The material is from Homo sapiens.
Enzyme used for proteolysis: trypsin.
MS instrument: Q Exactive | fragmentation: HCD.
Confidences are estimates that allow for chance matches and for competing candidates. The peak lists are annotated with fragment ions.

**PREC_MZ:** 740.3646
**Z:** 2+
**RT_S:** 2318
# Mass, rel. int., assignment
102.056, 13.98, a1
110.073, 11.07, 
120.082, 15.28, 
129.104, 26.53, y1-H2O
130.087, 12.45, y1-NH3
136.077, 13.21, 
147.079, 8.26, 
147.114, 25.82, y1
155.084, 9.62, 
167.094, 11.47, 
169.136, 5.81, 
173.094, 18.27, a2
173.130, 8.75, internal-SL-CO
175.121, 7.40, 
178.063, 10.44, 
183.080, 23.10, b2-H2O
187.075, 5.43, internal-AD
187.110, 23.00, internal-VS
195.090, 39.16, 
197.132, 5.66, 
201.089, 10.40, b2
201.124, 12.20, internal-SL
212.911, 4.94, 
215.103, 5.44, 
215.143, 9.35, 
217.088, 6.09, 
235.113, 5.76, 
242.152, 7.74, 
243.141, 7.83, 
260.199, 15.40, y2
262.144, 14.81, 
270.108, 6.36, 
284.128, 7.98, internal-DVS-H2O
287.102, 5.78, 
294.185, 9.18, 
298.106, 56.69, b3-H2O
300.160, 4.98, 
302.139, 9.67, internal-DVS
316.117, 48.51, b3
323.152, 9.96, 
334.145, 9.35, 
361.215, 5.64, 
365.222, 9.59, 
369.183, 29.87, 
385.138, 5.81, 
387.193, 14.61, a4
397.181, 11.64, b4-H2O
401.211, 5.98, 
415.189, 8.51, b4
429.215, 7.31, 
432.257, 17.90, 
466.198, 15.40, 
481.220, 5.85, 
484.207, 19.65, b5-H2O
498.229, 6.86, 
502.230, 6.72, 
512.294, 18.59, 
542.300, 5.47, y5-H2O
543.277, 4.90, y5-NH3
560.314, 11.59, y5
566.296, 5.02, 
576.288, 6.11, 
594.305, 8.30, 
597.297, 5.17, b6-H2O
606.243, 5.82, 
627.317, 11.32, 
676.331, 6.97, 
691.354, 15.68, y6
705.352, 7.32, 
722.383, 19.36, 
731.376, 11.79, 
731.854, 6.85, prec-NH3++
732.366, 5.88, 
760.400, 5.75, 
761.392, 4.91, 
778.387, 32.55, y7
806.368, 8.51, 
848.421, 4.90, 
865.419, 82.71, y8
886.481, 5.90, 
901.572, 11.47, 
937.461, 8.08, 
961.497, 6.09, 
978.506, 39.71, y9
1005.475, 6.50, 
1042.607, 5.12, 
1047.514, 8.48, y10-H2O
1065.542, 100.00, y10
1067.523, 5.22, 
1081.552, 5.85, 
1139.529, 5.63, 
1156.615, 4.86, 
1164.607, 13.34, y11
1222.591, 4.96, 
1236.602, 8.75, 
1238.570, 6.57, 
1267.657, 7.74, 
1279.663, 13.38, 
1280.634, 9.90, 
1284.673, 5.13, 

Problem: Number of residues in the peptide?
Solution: A total of 14 residues.

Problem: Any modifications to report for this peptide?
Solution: Nope.

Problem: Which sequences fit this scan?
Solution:
1. EADVSLSSMQGDLK (prob. 99%)

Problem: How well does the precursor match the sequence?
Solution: With a calculated m/z of 740.3534, the error comes to +15.1 ppm.

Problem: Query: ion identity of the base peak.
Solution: m/z 1065.542, ion y10, the last 10 residues (SLSSMQGDLK), charge 1+.